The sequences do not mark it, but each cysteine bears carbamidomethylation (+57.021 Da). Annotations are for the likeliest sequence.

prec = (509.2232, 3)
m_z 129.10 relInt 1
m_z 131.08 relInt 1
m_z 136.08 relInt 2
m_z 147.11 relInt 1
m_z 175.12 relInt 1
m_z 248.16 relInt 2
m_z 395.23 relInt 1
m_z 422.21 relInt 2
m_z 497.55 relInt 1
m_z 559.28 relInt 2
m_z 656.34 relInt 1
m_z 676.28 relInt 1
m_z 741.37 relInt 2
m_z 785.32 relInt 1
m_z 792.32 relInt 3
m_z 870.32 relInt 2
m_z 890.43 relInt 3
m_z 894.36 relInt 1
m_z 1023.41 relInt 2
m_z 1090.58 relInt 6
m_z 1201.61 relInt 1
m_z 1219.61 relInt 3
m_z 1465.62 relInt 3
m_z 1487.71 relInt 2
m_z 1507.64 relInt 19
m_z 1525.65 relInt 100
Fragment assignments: 175.12: y1, 870.32: y7, 656.34: b5, 1023.41: b8, 676.28: b11^2, 1525.65: prec
Candidates, best first:
  RQLEEAEEEAQR with a calcium ion in place of two protons (+37.947 Da); the site is not settled	40%
  other	60%
Measured neutral mass: 1524.648 Da

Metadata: Species of origin: Homo sapiens. Affinity purification-mass spectrometry of Twin-Strep-tagged PD-1 expressed in Jurkat T cells to define the PD-1 interactome after contact with Raji B cells, with or without PD-L1 and the superantigen SEE. Cells were lysed before or 2 and 5 min after contact, with untagged PD-1 Jurkat cells as specificity controls, in three biological replicates. The runs here are peak lists from data-dependent runs used for spectral library building. Sample details: strain: Jurkat T cells with Raji B cells; material: cell lysate; extract: Strep-Tactin affinity purification of PD-1 complexes. Cleavage enzyme: trypsin. The instrument used was Orbitrap Fusion Lumos. The peak lists were processed by MaxQuant, which moves fragments of known charge to their 1+ m/z.